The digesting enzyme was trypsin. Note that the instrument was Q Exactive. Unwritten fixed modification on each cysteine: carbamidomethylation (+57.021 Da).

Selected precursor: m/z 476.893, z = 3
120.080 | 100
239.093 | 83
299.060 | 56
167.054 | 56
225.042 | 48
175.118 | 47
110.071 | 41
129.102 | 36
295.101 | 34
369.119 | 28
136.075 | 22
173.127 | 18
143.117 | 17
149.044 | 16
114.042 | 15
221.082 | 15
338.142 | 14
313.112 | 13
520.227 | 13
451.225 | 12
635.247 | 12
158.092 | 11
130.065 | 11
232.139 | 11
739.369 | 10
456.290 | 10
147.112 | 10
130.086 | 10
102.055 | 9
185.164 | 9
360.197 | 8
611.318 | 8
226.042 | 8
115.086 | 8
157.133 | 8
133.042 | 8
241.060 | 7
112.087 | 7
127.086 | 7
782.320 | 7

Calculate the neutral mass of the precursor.
M = (m/z − 1.00728) × 3 = 1427.657 Da.

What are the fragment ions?
120.080 imm. F, 175.118 y1, 110.071 imm. H, 338.142 b3, 520.227 y4, 451.225 b4, 635.247 y5, 158.092 y1-NH3, 102.055 imm. E, 360.197 y3, 133.042 imm. C(cam), 112.087 imm. R-NH3, 782.320 y6

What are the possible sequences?
AEHLPVFDCANR [99%]